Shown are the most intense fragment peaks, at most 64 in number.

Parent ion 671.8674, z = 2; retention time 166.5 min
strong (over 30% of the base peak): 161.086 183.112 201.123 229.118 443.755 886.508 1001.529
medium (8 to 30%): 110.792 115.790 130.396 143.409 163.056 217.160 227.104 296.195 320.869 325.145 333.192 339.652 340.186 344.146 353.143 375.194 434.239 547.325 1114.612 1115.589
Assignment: LDLDPELITWK (almost certain, 99%)
Chemical formula: C63H99N13O19
Calculated mass: 1341.7180 Da
Precursor mass error: +1.7 ppm
Explained intensity: 62%
Bond coverage: 6 of 10
Organism: Physcomitrium patens
Observed mass: 1341.720 Da
Identified fragments:
y2: 333.192
y3: 434.239
y4: 547.325
y7: 886.508
y7++: 443.755
y8: 1001.529
y9: 1114.612
b2: 229.118
a2: 201.123
internal PE: 227.104
internal PEL: 340.186
internal DLD: 344.146

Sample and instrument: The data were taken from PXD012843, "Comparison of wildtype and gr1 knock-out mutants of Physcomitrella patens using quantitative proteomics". Sample from Physcomitrium patens. Conditions of this sample: material: protonema; treatment: high light; time: 1 h; mixed genotypes: wild type background (plastid roGFP2 sensor line) and gr1 knockout. Digestion: trypsin. Instrument and fragmentation method: Q Exactive, HCD.